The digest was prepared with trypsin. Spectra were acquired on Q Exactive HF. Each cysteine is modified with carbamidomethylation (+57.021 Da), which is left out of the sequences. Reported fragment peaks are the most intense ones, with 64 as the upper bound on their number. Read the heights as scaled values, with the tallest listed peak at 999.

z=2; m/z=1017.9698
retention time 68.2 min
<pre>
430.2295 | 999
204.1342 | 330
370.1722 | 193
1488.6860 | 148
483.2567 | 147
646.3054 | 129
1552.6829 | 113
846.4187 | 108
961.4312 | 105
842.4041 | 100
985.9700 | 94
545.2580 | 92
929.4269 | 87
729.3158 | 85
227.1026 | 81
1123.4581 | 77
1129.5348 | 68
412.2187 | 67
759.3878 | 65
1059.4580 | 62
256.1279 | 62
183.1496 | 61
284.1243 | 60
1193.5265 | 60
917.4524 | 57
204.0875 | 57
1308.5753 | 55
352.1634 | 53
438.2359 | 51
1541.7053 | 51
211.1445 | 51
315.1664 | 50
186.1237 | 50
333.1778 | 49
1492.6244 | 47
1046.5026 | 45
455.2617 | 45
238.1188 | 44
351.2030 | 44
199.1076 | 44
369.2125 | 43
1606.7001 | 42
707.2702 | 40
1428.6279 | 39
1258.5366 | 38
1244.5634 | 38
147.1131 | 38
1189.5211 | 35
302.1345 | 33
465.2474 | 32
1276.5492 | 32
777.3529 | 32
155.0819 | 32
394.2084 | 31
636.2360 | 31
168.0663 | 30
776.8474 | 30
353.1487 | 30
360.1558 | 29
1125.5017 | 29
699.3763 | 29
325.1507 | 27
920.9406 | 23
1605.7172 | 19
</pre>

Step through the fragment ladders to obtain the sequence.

The uncharged mass of the precursor at m/z 1017.9698 (2+) is 2033.925 Da.

y ladder as read from the C-terminus, with water plus a proton (19.018) as the base:
y1 147.1131: +128.0953 = K
y2 204.1342: +57.0211 = G
y3 333.1778: +129.0436 = E
y4 430.2295: +97.0517 = P
y5 545.2580: +115.0285 = D
y6 646.3054: +101.0474 = T
y7 759.3878: +113.0824 = L/I
y8 846.4187: +87.0309 = S
y9 917.4524: +71.0337 = A
y10 1046.5026: +129.0502 = E
y11 1193.5265: +147.0239 = M(+15.99)
y ion 1552.6829: +359.1564 = an open gap
Mass difference, last y ion to MH+: 482.25 = an open gap

b series | from N-terminus | start H+ (1.007):
b2 211.1445: +210.1372 = a mass that would fit L/I + P
b4 369.2125: +158.0680 = a mass that would fit A + S, or G + T
b5 483.2567: +114.0442 = N
b ion 842.4041: +359.1474 = an open gap
b ion 1189.5211: +347.1170 = an open gap
b ion 1276.5492: +87.0281 = S
b ion 1605.7172: +329.1680 = an open gap

That gives [gap 210.1372][gap 158.0680]N[gap 359.1474]M[Oxidation]EASLTDPEGK; these steps do not settle the rest. Each L may be isoleucine.

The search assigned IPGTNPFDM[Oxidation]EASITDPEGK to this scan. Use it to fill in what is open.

210.1372 = IP (calculated 210.137)
158.0680 = GT (calculated 158.069)
359.1474 = PFD (calculated 359.148)
Whole peptide: calculated 2033.925 Da, measured 2033.925.

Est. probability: 99%
Assignments: [(430.23, "y(4)"), (204.13, "y(2)"), (370.17, "int. PGTN"), (1488.69, "y(14)-CH4SO"), (483.26, "b(5)"), (646.31, "y(6)"), (1552.68, "y(14)"), (846.42, "y(8)"), (961.43, "y(18)++"), (842.40, "b(8)"), (985.97, "prec-CH4SO++"), (545.26, "y(5)"), (929.43, "y(18)-CH4SO++"), (227.10, "int. PE"), (1129.53, "y(11)-CH4SO"), (412.22, "y(4)-H2O"), (759.39, "y(7)"), (256.13, "int. PGT"), (183.15, "a(2)"), (284.12, "int. PEG"), (1193.53, "y(11)"), (917.45, "y(9)"), (1308.58, "y(12)"), (1541.71, "b(15)-CH4SO"), (211.14, "b(2)"), (315.17, "y(3)-H2O"), (186.12, "y(2)-H2O"), (333.18, "y(3)"), (1046.50, "y(10)"), (455.26, "a(5)"), (238.12, "int. PGT-H2O"), (351.20, "b(4)-H2O"), (199.11, "int. PE-CO"), (369.21, "b(4)"), (707.27, "int. PFDM[Oxidation]EA"), (1258.54, "b(12)-H2O"), (1244.56, "y(12)-CH4SO"), (147.11, "y(1)"), (1189.52, "b(11)"), (465.25, "b(5)-H2O"), (1276.55, "b(12)"), (777.35, "y(14)++ isotope"), (155.08, "int. PG"), (636.24, "int. PFDM[Oxidation]E"), (776.85, "y(14)++"), (360.16, "int. PFD"), (1605.72, "b(15)")]